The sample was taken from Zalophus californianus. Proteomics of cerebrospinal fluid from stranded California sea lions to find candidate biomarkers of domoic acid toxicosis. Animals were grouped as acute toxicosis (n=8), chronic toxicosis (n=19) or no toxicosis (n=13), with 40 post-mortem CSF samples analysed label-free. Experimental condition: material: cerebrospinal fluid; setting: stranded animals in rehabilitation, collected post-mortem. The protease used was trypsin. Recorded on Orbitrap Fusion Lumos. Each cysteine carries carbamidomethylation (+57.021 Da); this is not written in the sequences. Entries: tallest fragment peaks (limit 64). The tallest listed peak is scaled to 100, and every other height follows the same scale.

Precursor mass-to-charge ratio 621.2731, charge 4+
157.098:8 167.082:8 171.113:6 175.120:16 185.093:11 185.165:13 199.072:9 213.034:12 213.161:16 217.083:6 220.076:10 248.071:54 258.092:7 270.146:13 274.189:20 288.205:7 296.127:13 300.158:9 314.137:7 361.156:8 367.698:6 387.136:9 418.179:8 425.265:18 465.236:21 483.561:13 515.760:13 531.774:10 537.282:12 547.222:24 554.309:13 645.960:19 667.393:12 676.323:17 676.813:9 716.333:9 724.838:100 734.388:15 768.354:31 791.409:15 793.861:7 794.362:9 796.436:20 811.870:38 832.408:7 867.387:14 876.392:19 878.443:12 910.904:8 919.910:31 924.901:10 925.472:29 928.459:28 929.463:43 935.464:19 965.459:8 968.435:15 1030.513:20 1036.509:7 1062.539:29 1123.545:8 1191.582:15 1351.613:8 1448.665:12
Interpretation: SCIGEPSESSPCEHEELEHLR (99%)
PTMs: only the fixed ones; Theoretical neutral mass: 2481.0537 Da; Matched intensity: 66%; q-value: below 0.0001; Residues whose order the peaks leave open: S1-C2
Peak labels: 175.120: y1, 288.205: y2, 425.265: y3, 554.309: y4, 667.393: y5, 796.436: y6, 925.472: y7, 1062.539: y8, 531.774: y8(2+), 1191.582: y9, 1351.613: y10, 1448.665: y11, 724.838: y11(2+), 483.561: y11(3+), 768.354: y12(2+), 811.870: y13(2+), 876.392: y14(2+), 919.910: y15(2+), 968.435: y16(2+), 645.960: y16(3+), 248.071: b2, 361.156: b3, 418.179: b4, 547.222: b5, 537.282: y4-NH3, 867.387: y14-H2O(2+), 910.904: y15-H2O(2+), 220.076: a2, 157.098: internal PS-CO, 167.082: internal PS-H2O, 171.113: internal IG, 185.093: internal PS, 199.072: internal SE-H2O, 217.083: internal SE, 258.092: internal PC, 296.127: internal EPS-H2O, 300.158: internal IGE, 314.137: internal EPS, 387.136: internal PCE
Probably mixed in: HASLQTTSTGSGPFTDVR [z=3] - 274.189: y2, 734.388: y6, 791.409: y7, 878.443: y8, 935.464: y9, 1036.509: y10, 1123.545: y11